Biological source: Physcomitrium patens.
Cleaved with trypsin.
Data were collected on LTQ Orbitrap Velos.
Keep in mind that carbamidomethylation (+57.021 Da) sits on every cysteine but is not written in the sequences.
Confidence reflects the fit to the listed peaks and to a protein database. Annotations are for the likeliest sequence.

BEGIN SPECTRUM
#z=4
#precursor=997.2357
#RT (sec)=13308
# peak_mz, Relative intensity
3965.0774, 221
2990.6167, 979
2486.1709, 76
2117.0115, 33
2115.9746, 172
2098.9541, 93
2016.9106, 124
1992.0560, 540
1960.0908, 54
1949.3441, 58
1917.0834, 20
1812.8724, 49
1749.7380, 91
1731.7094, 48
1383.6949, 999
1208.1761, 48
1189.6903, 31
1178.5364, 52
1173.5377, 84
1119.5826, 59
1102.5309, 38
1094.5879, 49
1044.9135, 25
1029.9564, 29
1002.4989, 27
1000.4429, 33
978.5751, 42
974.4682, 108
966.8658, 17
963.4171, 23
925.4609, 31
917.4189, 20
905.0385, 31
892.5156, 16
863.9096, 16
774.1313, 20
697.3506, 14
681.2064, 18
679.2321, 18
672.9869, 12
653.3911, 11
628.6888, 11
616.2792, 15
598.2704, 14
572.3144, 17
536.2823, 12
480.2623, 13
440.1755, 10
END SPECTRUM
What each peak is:
y5: 572.31
y8: 917.42
y9: 974.47
b10-NH3: 1000.44
y10: 1102.53
y11: 1173.54
y13: 1383.69
b18-H2O: 1731.71
b18: 1749.74
b21: 2016.91
b22-NH3: 2098.95
b22: 2115.97
b26-H2O: 2486.17
Sequences that fit:
- QNAPSTPHSPPGM(+15.99)SGSEAPLGVISSTVPLAQGSEEPVSNR 0.60
Precursor neutral mass: 3984.914 Da